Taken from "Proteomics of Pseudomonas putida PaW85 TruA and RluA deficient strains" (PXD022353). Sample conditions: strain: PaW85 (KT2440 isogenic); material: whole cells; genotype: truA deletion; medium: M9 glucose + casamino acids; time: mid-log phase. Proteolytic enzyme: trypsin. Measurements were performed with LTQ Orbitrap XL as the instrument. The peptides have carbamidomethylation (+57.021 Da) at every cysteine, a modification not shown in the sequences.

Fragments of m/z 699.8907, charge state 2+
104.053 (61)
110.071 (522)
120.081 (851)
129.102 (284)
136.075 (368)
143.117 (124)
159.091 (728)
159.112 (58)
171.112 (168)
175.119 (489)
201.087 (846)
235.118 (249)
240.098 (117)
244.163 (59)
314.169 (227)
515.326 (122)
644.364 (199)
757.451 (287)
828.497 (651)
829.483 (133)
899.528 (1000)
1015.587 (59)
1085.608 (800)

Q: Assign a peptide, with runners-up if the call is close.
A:
#1 EAIWAALEAVGLR	0.99

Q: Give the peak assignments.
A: 143.117 (int AV-CO), 159.091 (imm. W), 171.112 (int AV), 175.119 (y1), 201.087 (b2), 314.169 (b3), 515.326 (y5), 644.364 (y6), 757.451 (y7), 828.497 (y8), 899.528 (y9), 1085.608 (y10)

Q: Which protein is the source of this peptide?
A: Cytochrome c biogenesis ATP-binding export protein CcmA (ccmA, Q88EX5), residues 111 to 123.

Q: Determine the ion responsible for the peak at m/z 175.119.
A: The signal at m/z 175.119 corresponds to y1, namely the last residue (R), charge 1+.